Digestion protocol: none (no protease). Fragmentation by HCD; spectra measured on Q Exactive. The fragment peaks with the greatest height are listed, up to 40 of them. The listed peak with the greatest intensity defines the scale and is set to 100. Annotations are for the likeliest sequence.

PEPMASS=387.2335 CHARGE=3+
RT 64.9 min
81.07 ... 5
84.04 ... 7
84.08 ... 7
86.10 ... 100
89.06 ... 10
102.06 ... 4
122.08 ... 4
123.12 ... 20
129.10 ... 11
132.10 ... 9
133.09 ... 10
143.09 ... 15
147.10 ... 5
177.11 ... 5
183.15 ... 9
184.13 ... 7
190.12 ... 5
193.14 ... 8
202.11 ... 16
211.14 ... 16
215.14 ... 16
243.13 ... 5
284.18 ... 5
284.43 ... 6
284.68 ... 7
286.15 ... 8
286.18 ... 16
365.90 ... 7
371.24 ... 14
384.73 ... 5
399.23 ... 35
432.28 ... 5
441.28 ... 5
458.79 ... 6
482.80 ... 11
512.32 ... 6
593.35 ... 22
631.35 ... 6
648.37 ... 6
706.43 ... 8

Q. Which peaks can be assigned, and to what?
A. imm. E-H2O (84.04); imm. K-NH3 (84.08); imm. L/I (86.10); imm. E (102.06); y1 (132.10); y2-CH4SO (215.14); internal EI (243.13); b2 (286.15); p-CH4SO+++ (365.90); a3 (371.24); b3 (399.23); b7-H2O++ (432.28); b7++ (441.28); b4 (512.32); y5-NH3 (631.35); y5 (648.37)

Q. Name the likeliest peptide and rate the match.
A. REIIQKLM[Oxidation]L (confidence 0.99)

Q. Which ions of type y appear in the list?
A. y1 and y5.

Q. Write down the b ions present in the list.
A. b2, b3, b4 and b7.